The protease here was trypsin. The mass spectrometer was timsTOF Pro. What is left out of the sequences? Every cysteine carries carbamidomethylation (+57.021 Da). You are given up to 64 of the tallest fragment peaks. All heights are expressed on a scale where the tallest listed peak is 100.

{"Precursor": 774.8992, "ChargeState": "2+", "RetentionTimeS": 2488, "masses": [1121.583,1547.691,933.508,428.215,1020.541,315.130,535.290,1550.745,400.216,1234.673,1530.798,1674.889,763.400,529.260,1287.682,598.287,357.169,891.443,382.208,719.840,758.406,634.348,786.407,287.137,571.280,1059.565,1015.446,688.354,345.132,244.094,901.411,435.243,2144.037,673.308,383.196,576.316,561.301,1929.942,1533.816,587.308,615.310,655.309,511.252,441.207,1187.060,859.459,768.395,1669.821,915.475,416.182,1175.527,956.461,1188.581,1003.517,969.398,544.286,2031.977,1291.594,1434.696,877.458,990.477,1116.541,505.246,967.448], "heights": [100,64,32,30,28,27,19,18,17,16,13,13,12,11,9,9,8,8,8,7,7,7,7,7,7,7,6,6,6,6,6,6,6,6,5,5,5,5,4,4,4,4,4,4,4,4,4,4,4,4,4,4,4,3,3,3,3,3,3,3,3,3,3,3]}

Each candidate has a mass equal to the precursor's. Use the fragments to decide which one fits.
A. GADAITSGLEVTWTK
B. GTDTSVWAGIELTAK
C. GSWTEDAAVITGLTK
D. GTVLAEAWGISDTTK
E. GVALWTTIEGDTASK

GADAITSGLEVTWTK (A).

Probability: 99%
Peak assignments: b3 244.094 | a4 287.137 | b4 315.130 | b5 428.215 | b6-H2O 511.252 | b6 529.260 | y4 535.290 | y10^2+ 561.301 | b7-H2O 598.287 | y5 634.348 | b8-H2O 655.309 | b8 673.308 | a9 758.406 | y6 763.400 | b9-H2O 768.395 | b9 786.407 | y7-NH3 859.459 | y8 933.508 | y9-NH3 1003.517 | y9 1020.541 | y10 1121.583 | y11 1234.673 | y12-H2O 1287.682